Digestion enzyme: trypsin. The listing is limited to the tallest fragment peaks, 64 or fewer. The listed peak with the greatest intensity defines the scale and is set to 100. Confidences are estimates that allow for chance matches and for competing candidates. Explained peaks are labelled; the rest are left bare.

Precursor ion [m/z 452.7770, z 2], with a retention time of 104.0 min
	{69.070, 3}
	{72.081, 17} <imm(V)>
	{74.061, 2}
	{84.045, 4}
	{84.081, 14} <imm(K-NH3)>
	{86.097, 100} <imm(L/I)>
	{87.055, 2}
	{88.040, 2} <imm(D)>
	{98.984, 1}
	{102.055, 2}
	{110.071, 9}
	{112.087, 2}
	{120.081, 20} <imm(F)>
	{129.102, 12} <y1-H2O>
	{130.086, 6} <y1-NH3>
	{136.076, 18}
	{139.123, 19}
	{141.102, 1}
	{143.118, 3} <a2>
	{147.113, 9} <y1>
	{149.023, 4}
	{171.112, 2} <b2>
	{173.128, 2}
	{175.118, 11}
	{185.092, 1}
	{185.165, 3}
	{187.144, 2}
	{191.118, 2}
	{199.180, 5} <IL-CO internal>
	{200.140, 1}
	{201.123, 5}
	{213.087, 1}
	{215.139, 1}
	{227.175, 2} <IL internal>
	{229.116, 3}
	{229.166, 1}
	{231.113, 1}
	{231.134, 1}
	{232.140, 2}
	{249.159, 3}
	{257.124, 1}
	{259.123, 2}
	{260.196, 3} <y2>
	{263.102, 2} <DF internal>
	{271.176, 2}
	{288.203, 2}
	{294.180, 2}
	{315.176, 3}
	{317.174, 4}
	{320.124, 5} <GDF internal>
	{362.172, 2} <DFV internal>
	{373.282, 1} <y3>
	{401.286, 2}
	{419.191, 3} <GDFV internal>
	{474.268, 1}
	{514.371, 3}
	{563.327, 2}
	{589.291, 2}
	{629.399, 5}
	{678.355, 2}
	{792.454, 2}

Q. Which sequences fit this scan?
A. LGDFVILK
Match probability: 98%

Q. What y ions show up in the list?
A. y1, y2 and y3.

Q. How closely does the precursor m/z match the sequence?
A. The calculated value is m/z 452.7788, and the resulting error is -3.9 ppm.

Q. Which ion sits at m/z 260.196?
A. The identity of the m/z 260.196 peak is y2: the last 2 residues (LK), charge 1+.

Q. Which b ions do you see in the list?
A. b2.